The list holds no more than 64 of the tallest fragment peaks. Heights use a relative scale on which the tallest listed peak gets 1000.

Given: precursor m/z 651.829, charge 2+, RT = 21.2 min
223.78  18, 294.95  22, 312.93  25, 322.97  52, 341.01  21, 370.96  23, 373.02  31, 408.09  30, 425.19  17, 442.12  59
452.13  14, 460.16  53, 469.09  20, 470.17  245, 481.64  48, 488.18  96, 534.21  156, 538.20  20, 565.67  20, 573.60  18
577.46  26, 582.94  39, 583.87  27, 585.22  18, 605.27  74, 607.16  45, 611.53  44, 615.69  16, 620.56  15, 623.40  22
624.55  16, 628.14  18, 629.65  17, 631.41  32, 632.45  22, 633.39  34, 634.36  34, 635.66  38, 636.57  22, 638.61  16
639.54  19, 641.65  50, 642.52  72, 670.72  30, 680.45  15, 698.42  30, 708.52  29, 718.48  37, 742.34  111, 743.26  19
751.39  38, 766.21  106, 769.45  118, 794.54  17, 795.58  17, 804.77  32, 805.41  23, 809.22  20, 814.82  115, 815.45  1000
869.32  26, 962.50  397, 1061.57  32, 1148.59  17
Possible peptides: unidentified

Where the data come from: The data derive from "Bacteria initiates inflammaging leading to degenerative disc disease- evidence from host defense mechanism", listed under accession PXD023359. The analysed material came from Homo sapiens. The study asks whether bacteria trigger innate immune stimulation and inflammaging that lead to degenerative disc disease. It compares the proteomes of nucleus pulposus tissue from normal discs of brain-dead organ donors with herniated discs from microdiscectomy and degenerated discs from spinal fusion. Sample conditions: clinical group: normal disc. Digestion protease: trypsin. Instrument: LTQ Orbitrap Velos; fragmentation: CID. Expect fragment mass errors of up to 0.5 m/z.